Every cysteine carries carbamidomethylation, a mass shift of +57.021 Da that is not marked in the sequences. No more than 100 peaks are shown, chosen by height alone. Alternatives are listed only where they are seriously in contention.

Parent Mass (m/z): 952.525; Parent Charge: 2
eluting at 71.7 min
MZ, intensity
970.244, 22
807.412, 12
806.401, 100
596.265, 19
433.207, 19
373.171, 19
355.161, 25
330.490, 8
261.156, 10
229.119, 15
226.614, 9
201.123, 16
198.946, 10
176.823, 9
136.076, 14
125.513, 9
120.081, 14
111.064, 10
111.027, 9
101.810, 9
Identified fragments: 261.156 [y_2 +NK] | 433.207 [y_4 +GD] | 596.265 [y_5 +Y] | 806.401 [y_7 +PI] | 229.119 [b_2 +LD] | 373.171 [b_4 +GS] | 355.161 [b_4-H2O] | 201.123 [a_2] | 136.076 [imm Y]
Likeliest peptide: LDGSLITVLSVPIYGDNK
Probability correct: 90%
Mods: none
Intensity explained: 66%
Bond coverage: 6 of 17
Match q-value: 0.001
Source protein: Methyl-accepting chemotaxis protein (TPE_0963, S6A899)

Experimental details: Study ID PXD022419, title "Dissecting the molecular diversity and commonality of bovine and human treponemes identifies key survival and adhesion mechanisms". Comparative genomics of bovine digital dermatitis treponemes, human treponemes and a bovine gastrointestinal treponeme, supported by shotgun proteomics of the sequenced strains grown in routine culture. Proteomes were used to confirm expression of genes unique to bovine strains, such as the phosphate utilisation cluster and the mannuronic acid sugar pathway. Proteolysis: trypsin. Instrument for these spectra: Q Exactive.